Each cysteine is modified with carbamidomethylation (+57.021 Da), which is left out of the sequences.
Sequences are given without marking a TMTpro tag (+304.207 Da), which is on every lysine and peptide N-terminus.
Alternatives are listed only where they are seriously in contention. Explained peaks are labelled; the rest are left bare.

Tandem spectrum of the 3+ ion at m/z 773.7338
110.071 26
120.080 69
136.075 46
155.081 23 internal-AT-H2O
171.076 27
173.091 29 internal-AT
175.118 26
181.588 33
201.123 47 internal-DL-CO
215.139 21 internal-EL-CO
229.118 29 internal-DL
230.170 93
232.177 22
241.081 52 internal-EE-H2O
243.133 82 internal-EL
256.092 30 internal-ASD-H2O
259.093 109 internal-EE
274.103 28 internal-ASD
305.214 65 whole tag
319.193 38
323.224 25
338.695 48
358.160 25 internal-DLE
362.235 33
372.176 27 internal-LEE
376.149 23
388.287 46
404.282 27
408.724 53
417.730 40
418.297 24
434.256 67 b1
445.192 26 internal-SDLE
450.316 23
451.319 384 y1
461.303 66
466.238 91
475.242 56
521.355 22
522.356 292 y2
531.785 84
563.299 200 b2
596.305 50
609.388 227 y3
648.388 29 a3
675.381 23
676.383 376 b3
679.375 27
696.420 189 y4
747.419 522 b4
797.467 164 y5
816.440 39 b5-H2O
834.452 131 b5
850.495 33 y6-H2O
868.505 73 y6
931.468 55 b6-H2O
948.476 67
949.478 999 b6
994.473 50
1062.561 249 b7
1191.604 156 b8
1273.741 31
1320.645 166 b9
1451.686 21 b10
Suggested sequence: EELASDLEEMATSSAK
Confidence: secure
Elemental formula: C85[13C]14H165N19[15N]4O37S; Calculated monoisotopic mass: 2318.1809 Da; Mass error: -0.6 ppm; Intensity explained: 79%; Cleavages seen: 15 of 15; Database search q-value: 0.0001; Source protein: Nucleolar protein 56 (Nop56, Q9D6Z1); Location: 509-524; Order taken from the database: none

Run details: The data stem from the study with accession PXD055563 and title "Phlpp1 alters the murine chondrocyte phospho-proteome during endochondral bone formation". organism=Mus musculus. Conditions of this sample: material: chondrocytes; extract: total protein (unenriched); fraction: 04. Proteolysis was carried out with trypsin. Analysis was carried out on Orbitrap Fusion Lumos.